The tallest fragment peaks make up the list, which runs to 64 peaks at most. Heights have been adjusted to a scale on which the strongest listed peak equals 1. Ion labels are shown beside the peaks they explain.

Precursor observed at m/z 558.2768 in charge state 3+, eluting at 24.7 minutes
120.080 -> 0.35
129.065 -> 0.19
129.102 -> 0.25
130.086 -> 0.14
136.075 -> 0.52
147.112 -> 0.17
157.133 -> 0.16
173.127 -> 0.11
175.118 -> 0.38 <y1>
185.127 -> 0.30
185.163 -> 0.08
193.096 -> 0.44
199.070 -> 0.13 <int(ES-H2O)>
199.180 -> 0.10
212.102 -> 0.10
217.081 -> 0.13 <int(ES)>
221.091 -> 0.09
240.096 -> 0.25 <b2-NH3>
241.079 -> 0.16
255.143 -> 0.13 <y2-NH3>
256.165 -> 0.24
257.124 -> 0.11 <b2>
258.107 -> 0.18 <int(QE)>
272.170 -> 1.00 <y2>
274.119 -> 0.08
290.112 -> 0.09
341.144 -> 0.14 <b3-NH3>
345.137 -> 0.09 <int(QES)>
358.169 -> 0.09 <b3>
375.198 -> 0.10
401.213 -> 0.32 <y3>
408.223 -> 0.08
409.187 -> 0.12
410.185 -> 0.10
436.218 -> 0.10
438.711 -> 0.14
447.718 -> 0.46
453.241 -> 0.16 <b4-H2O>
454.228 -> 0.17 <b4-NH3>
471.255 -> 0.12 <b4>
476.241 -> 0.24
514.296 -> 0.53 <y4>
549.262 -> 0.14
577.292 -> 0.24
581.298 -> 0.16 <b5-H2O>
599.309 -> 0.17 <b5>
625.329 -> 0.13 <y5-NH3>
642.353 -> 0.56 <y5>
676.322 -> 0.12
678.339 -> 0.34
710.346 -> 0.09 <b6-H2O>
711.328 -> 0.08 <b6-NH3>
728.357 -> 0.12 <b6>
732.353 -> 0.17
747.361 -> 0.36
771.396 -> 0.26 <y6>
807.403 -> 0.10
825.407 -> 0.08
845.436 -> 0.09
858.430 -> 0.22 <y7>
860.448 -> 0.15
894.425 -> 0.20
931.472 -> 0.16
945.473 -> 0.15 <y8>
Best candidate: QQTIQESSEQLEPR
Probability: 0.99
Calculated monoisotopic mass: 1671.8064 Da; Precursor error: +1.3 ppm; Explained intensity: 46%; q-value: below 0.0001; Organism: Caenorhabditis elegans; Neutral mass: 1671.809 Da; Order not shown by the fragments: none

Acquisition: Organism(s): Caenorhabditis elegans. Conditions of this sample: material: embryos; treatment: heat stress (26 °C); extract: GFP-Trap immunoprecipitation. Enzyme used for proteolysis: trypsin. Instrument = Orbitrap Exploris 480; fragmentation = HCD.